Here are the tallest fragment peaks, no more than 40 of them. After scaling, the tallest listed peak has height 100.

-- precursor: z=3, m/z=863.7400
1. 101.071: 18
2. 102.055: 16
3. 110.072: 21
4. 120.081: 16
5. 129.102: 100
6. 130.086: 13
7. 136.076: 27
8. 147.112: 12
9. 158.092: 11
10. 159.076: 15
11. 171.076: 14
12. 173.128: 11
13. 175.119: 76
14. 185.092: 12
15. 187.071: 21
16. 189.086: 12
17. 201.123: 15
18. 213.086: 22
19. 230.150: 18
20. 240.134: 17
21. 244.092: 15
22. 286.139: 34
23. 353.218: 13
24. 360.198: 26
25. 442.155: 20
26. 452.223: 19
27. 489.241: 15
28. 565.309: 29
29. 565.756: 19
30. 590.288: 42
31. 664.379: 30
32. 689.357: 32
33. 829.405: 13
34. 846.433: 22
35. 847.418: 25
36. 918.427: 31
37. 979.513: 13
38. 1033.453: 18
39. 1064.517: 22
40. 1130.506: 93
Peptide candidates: {"EGVILTNESAASTGQPDNDVTEGQR at M+1": "85%", "something unlisted": "15%"}
Modified residues: none
Formula: C104H170N32O45
Intensity explained: 59%
Bonds covered: 10 of 24
Precursor neutral mass: 2588.198 Da (M+1 peak)
Stretches of unproven order: E1-G2, I4-Q15, N18-D19, G23-Q24
Fragment matches: 1130.506 (y10), 175.119 (y1), 590.288 (y5), 286.139 (b3), 689.357 (y6), 918.427 (y8), 360.198 (y3), 213.086 (internal-PD), 187.071 (b2), 442.155 (internal-PDND), 565.756 (y10++), 1033.453 (y9), 101.071 (imm Q), 102.055 (a1), 159.076 (a2), 244.092 (internal-NE), 489.241 (y4), 201.123 (internal-VT), 171.076 (internal-ST-H2O), 189.086 (internal-ST), 185.092 (internal-PD-CO), 173.128 (internal-VT-CO), 158.092 (y1-NH3)

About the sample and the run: The sample was sourced from Homo sapiens. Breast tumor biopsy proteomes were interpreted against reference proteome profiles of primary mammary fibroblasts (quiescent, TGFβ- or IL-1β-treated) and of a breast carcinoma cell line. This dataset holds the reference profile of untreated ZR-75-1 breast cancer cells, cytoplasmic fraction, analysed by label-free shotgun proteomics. Sample conditions: strain: ZR-75-1; material: cultured breast cancer cells; health: breast carcinoma cell line; method: label-free LC-MS/MS, Q Exactive. Cleavage enzyme: trypsin. Peptides were fragmented with HCD.